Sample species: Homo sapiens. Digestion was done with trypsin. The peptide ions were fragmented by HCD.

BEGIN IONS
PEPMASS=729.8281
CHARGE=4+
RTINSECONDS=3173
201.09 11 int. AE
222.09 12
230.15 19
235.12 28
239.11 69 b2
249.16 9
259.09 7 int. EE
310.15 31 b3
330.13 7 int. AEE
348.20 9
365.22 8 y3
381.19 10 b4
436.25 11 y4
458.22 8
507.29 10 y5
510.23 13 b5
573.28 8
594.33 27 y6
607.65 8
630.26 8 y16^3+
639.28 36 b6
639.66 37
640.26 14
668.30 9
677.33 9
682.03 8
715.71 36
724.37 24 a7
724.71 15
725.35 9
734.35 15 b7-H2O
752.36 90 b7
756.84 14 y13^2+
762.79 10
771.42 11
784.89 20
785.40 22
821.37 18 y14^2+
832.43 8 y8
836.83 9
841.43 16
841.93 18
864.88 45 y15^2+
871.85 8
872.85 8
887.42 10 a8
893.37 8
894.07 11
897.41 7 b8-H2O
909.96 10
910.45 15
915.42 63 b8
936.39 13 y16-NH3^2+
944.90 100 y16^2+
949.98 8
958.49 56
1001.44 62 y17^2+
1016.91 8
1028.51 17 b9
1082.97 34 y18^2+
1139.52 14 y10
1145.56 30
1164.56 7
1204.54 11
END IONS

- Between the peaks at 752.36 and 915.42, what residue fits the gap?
  Gap of 163.06 observed, consistent with residue mass 163.06 for tyrosine (Y).

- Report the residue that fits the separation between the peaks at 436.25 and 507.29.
  The gap amounts to 71.04; the matching residue is alanine (A) at residue mass 71.04.

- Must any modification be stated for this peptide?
  Yes, it carries carbamidomethylation on C10, carbamidomethylation on C13 and carbamidomethylation on C16.

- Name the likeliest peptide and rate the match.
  {"THAAEELYLC(+57.02)SEC(+57.02)GRC(+57.02)FTHSAAFAK": "99%"}

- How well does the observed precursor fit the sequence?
  By calculation the m/z is 729.8270, which means an error of +1.5 ppm.

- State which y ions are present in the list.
  y3, y4, y5, y6, y8, y10, y13, y14, y15, y16, y17 and y18.

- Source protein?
  Zinc finger protein 202 (ZNF202, O95125), residues 558 to 582.